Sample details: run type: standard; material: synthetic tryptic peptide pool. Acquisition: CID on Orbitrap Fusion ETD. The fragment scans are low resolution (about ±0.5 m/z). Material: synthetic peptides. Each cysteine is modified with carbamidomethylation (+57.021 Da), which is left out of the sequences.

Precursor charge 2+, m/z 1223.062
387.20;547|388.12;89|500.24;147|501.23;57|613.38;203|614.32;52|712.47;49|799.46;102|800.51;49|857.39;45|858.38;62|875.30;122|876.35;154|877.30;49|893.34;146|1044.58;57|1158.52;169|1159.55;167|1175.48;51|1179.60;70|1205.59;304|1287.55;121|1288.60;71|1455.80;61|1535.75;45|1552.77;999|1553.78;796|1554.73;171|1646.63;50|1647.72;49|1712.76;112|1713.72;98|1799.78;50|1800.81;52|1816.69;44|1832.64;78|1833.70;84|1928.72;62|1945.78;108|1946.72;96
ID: AMEINSSCPPAENNMSVLIPDR (99%)
Elemental formula: C100H165N29O36S3 | Calculated monoisotopic mass: 2444.1134 Da | Intensity explained: 84% | Residues whose order the peaks leave open: A1-S6, P10-N13, N14-M15, P20-R22
Fragment ions:
ion	m/z
y3	387.20
y3 iso1	388.12
y4	500.24
y4 iso1	501.23
y5	613.38
y5 iso1	614.32
y6	712.47
y7	799.46
y7 iso1	800.51
y15^2	857.39
b8-H2O	875.30
b8-NH3	876.35
b8-NH3 iso1	877.30
b8	893.34
y9	1044.58
b11 or y10	1158.52
b12 or y11	1287.55
y13	1455.80
y14-NH3	1535.75
y14	1552.77
y14 iso1	1553.78
b15	1646.63
b15 iso1	1647.72
y15	1712.76
y15 iso1	1713.72
y16	1799.78
y16 iso1	1800.81
b17	1832.64
b17 iso1	1833.70
b18-NH3	1928.72
b18	1945.78
b18 iso1	1946.72